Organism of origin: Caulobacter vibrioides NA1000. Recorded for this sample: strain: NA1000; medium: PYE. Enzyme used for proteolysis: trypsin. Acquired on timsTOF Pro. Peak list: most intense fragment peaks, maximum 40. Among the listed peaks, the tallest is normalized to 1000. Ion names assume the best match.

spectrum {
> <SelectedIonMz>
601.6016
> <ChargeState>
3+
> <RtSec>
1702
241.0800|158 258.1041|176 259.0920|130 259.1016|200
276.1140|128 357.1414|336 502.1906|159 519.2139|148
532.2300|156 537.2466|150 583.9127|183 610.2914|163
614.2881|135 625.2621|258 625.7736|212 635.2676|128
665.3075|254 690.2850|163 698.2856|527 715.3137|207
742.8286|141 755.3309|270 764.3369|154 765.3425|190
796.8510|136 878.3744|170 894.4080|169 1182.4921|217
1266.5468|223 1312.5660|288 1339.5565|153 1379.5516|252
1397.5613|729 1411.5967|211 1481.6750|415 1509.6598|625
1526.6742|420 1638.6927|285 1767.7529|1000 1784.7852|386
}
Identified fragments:
y2 +QE 276.11
y8 894.41
y10 +WW 1266.55
y11 2+ +Y 715.31
b13 2+ 764.34
y2-H2O 258.10
y2-NH3 259.09
y9-NH3 2+ 532.23
y10-NH3 2+ 625.26
y11-H2O 1411.60
b4-NH3 357.14
b5-H2O 519.21
b11-H2O 1339.56
b12-NH3 1397.56
b13-H2O 1509.66
b13-H2O 2+ 755.33
b14-NH3 1638.69
Likeliest peptide: QSGTYWWHSHSGLQE
Probability correct: 85%
Error: +1.2 ppm; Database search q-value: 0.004; Protein: Multicopper oxidase PcoA (CCNA_01015, A0A0H3C598); Location: 132-146; Taxon: Caulobacter vibrioides; Peptide ends: one end was not made by the enzyme